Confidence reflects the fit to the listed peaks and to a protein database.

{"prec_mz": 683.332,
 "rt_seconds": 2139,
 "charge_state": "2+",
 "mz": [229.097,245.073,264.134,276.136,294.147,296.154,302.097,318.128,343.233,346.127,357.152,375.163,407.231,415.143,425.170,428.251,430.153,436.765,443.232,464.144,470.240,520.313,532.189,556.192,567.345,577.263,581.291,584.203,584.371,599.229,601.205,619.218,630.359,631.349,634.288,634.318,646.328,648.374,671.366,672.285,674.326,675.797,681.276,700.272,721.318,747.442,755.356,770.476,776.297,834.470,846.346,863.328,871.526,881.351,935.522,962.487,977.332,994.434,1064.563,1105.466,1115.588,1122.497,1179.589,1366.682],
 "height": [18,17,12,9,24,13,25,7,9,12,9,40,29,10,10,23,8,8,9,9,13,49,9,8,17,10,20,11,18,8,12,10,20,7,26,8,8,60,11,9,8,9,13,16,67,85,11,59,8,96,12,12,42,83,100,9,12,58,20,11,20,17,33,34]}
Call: GEDETSVQLIM[Oxidation]K - 0.99
Modifications: oxidation on M11; Calculated monoisotopic mass: 1364.6493 Da; Bonds covered: 9 of 11; Source protein: Leucine-rich repeat-containing protein DDB_G0290503 isoform X1 (LOC106569441, A0ABM3CUI0); Precursor neutral mass: 1364.649 Da
Explained peaks: y2-H2O (276.136); y2 (294.147); b3 (302.097); int ETS (318.128); y3-CH4SO (343.233); y3 (407.231); int SVQL (428.251); y4 (520.313); b5 (532.189); y10-H2O²⁺ (581.291); y5-CH4SO (584.371); b6-H2O (601.205); b6 (619.218); y5-NH3 (631.349); y5 (648.374); prec-H2O²⁺ (674.326); b7-H2O (700.272); y6 (747.442); y7-CH4SO (770.476); y7 (834.470); b8 (846.346); y8-CH4SO (871.526); y8 (935.522); y9 (1064.563); y10-CH4SO (1115.588); y10 (1179.589)

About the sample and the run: Digestion was done with trypsin. The mass spectrometer used for acquisition was timsTOF Pro.